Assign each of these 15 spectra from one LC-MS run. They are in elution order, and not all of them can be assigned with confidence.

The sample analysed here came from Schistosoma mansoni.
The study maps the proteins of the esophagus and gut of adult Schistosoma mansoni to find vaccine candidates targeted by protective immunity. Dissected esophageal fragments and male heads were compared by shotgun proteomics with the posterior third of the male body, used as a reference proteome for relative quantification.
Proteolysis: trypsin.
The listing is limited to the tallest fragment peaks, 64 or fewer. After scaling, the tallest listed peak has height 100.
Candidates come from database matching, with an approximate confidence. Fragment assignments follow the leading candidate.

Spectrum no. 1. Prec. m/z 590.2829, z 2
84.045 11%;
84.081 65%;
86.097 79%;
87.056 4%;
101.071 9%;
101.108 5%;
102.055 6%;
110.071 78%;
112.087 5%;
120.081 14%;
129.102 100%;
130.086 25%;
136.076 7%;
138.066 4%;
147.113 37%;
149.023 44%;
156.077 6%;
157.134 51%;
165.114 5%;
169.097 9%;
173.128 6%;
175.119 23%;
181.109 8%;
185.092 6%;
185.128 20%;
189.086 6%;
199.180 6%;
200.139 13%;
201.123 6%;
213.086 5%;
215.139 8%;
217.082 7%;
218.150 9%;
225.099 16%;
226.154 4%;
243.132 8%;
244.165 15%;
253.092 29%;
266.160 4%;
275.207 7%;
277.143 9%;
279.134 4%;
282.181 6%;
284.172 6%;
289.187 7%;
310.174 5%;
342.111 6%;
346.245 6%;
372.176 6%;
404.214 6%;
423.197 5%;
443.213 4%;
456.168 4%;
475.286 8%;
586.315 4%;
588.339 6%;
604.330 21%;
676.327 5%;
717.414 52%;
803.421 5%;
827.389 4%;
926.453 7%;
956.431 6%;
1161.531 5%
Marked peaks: {"imm(Q-NH3)": 84.045, "imm(K-NH3)": 84.081, "imm(L/I)": 86.097, "a1": 101.071, "imm(K)": 101.108, "y1-H2O": 129.102, "y1-NH3": 130.086, "y1": 147.113, "y2-H2O": 200.139, "y2-NH3": 201.123, "b2-NH3": 213.086, "y2": 218.150, "y3": 289.187, "y4": 404.214, "y6": 588.339, "y8": 803.421, "b8-CH4SO": 827.389}
ID: QTM(+15.99)SQAIDAAK
Match confidence: 0.75
Close rivals: something else, 0.25

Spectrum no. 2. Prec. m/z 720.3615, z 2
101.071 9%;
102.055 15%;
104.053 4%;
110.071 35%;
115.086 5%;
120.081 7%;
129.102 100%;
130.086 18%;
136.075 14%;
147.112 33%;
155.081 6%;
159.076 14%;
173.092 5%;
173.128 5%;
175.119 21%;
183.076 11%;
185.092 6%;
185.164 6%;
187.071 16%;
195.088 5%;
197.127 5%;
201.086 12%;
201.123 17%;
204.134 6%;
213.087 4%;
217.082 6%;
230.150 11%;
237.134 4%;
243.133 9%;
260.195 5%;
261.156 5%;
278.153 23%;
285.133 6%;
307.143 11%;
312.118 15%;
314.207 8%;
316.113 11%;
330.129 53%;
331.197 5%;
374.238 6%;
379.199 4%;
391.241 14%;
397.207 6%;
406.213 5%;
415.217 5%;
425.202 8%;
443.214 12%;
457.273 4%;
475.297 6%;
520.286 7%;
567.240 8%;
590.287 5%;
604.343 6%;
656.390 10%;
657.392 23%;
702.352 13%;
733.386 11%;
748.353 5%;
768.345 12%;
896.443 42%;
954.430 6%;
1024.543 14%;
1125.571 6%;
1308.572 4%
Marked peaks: -
ID: no peptide assigned

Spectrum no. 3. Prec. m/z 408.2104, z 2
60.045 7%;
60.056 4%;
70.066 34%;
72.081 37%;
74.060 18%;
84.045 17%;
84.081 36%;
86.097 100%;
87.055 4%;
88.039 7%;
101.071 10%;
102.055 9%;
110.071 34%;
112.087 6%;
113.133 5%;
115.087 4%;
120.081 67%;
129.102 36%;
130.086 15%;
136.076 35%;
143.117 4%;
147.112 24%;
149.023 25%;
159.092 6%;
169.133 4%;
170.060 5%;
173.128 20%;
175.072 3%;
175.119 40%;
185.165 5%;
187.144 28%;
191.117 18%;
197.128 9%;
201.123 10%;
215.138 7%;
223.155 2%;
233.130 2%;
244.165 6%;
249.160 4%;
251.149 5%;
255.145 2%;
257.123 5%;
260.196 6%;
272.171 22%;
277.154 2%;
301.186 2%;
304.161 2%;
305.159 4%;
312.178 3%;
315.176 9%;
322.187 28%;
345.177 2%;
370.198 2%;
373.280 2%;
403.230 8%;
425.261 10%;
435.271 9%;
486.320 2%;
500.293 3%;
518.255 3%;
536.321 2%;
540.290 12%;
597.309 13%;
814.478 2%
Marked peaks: {"imm(L/I)": 86.097, "imm(D)": 88.039, "imm(H)": 110.071, "imm(R-NH3)": 112.087, "imm(F)": 120.081, "y1": 175.119, "a2": 191.117, "y2": 312.178, "y3": 425.261, "y4": 540.290, "y5": 597.309}
ID: AFGDLHR
Match confidence: 0.80
Close rivals: something else, 0.20

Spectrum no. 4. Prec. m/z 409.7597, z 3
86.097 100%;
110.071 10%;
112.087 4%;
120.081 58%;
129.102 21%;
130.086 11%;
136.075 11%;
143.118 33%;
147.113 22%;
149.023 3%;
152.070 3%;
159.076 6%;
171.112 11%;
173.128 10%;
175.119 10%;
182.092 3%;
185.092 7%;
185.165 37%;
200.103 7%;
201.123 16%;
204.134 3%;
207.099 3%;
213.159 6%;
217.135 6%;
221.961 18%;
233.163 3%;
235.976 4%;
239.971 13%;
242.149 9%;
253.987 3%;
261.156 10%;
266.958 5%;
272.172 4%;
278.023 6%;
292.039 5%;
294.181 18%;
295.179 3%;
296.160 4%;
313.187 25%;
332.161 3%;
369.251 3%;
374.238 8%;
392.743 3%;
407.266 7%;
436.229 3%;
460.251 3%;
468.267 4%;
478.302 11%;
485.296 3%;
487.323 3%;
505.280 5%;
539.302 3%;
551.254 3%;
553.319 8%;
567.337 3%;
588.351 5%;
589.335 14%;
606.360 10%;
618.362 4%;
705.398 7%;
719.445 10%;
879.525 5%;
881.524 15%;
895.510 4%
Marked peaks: -
ID: unidentified

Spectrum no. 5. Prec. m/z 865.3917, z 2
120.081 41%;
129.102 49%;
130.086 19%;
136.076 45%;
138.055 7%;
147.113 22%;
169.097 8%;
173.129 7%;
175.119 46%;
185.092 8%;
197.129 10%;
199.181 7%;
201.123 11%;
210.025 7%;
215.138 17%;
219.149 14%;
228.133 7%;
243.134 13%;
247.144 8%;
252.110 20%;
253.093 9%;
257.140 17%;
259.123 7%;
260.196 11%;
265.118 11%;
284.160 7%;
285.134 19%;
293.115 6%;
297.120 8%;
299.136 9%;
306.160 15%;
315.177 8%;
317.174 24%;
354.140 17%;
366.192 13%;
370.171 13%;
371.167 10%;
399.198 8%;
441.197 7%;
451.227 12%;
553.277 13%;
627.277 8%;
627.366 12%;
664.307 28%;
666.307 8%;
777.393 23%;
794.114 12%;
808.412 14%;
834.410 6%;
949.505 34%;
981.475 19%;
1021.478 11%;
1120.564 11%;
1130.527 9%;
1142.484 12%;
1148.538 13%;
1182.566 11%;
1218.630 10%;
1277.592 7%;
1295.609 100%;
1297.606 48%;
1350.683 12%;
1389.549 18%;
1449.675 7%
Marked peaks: -
ID: unidentified

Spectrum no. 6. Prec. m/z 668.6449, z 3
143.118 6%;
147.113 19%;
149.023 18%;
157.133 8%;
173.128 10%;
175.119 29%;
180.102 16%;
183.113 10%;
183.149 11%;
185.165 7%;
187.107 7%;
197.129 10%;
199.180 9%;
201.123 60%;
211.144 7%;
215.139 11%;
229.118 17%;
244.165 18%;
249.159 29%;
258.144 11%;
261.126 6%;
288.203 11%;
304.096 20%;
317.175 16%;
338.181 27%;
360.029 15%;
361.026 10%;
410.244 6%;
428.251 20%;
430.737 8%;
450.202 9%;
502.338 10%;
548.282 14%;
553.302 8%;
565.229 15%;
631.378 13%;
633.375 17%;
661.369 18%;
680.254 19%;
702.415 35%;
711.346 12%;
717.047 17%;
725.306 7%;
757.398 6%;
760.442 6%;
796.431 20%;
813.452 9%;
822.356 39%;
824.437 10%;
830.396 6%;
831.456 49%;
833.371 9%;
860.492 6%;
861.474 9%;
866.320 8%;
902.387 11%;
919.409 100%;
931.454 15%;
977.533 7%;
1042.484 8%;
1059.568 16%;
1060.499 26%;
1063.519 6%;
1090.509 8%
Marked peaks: -
ID: unidentified

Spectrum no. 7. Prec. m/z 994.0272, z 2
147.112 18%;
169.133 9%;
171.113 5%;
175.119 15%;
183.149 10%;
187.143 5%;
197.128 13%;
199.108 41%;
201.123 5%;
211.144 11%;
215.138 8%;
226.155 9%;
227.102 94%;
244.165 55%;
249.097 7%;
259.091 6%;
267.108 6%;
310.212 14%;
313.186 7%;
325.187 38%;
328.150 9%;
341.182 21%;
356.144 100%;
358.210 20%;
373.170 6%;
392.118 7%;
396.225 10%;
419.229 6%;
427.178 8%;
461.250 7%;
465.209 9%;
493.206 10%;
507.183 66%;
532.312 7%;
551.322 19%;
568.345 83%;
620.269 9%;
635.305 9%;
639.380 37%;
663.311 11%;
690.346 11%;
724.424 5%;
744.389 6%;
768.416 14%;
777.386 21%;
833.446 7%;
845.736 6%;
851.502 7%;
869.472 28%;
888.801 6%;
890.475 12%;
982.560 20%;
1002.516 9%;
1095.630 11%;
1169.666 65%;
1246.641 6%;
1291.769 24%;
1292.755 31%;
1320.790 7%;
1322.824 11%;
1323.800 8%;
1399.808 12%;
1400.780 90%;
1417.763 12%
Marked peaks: -
ID: unidentified

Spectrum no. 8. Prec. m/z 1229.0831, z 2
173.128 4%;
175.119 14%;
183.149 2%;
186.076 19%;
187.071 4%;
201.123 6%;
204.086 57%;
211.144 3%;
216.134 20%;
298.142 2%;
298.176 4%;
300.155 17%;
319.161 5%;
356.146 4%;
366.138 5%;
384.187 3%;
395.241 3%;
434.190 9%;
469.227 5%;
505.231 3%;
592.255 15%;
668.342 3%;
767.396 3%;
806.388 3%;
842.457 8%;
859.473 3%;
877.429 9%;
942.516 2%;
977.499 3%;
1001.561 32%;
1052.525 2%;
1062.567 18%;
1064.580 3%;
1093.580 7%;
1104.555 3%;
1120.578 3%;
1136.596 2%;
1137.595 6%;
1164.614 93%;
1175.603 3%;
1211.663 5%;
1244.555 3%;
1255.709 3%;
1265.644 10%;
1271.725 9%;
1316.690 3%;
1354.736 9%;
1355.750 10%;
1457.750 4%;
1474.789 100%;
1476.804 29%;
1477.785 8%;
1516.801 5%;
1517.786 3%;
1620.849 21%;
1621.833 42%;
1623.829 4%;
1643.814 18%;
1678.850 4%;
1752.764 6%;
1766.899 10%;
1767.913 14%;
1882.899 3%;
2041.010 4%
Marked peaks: -
ID: unknown

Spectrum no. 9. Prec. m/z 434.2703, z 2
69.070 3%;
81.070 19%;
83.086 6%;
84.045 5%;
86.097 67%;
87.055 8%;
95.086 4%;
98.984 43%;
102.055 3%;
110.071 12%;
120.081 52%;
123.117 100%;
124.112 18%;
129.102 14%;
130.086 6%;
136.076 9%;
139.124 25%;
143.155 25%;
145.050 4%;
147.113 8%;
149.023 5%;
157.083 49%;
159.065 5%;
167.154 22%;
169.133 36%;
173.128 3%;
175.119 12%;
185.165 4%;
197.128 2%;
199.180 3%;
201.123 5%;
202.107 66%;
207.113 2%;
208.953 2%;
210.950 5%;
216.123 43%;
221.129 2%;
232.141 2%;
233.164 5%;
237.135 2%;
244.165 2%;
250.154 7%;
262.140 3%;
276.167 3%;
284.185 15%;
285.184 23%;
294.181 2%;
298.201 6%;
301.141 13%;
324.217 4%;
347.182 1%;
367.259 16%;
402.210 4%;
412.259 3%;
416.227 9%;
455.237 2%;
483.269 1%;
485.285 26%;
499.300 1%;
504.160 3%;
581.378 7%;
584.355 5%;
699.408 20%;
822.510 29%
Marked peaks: -
ID: unassigned

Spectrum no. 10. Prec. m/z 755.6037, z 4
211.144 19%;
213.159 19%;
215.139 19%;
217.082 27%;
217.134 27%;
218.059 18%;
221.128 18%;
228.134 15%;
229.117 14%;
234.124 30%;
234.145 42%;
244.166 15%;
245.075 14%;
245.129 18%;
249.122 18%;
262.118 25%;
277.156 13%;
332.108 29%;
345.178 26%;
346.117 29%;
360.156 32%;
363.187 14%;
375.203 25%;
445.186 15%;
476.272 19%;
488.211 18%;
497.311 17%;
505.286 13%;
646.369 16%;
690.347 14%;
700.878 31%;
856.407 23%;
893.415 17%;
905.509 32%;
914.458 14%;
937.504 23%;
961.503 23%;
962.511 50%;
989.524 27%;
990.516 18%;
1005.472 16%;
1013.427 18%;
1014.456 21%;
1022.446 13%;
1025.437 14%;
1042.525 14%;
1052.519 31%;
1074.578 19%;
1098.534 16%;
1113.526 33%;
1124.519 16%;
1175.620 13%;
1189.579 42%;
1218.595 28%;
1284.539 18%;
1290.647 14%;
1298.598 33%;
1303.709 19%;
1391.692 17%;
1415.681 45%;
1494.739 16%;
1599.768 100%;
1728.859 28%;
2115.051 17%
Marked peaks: -
ID: unknown

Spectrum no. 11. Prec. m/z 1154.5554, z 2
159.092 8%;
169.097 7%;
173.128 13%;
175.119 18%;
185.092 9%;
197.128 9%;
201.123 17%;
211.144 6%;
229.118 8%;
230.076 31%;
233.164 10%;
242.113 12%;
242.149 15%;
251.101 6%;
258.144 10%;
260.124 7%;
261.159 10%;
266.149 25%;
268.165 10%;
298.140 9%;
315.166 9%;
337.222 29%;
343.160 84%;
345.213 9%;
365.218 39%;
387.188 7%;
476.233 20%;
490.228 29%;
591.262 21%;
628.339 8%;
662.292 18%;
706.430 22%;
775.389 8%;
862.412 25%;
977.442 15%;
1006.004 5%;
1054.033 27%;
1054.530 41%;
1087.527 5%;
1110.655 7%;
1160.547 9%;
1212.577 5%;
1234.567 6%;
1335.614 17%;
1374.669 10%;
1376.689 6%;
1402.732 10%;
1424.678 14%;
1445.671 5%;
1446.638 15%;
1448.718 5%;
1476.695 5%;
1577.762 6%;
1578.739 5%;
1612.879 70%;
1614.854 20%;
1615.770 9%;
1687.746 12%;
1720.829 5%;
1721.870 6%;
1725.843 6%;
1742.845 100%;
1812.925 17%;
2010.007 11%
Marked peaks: -
ID: unassigned

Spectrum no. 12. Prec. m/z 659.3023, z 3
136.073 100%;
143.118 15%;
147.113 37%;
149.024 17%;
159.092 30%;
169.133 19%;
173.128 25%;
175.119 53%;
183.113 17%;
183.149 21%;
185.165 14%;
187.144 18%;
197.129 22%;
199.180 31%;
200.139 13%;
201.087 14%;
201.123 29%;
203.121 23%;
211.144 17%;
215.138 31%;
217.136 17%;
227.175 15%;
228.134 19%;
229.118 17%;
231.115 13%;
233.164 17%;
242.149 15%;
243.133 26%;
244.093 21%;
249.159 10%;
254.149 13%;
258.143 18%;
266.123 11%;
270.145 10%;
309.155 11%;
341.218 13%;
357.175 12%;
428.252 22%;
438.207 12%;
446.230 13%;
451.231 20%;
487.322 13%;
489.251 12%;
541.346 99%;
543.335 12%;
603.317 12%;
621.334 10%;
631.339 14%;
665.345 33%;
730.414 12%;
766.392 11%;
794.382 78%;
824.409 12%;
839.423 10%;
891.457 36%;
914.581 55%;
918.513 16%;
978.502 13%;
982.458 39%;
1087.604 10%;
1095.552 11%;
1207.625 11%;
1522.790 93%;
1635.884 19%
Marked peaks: -
ID: unidentified

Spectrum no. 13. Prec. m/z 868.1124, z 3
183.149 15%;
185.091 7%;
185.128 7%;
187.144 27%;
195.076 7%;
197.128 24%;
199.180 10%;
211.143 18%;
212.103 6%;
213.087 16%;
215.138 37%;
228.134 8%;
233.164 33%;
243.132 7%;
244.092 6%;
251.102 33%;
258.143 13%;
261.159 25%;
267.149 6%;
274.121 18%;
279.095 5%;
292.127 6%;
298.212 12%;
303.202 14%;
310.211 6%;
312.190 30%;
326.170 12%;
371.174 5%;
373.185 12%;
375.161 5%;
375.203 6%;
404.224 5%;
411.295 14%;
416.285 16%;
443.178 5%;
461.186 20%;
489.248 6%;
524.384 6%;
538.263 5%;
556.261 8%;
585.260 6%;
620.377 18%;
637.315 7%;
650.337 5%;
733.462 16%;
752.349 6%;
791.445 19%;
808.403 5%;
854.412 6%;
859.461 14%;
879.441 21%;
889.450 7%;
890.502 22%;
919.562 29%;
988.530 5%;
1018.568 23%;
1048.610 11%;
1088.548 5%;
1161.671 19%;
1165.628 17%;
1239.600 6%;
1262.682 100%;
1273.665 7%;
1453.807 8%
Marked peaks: -
ID: not identified

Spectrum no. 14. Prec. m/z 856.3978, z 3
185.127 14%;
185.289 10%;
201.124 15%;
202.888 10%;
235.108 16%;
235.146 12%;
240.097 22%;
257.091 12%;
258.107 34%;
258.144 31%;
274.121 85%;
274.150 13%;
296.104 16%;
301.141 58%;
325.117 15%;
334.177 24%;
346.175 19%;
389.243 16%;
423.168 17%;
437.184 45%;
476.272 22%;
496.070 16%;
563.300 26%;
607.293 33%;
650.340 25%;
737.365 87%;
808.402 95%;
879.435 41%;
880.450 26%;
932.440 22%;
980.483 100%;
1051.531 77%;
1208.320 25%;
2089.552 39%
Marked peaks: -
ID: none found
Several fragments fit a peptide of similar m/z: LC(+57.02)YVALDFEQEM(+15.99)ATAASSSSLEK, 3+, precursor 856.06. Ions: b2 274.121, b3 437.184, y4 476.272, y5 563.300, b5 607.293, y6 650.340, y7 737.365, y8 808.402, y10 980.483, y11 1051.531

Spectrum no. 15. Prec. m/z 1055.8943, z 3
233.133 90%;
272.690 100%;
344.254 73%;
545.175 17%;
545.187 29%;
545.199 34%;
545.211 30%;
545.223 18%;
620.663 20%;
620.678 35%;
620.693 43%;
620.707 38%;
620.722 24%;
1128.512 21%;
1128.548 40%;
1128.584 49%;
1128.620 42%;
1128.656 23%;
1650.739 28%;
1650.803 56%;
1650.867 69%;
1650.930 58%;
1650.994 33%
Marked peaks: {"y9": 1128.584, "b19(2+)": 1128.620}
ID: YASLLKAYFTHRLQFTPAFHHNPIHR
Match confidence: 0.45
Close rivals: something else, 0.55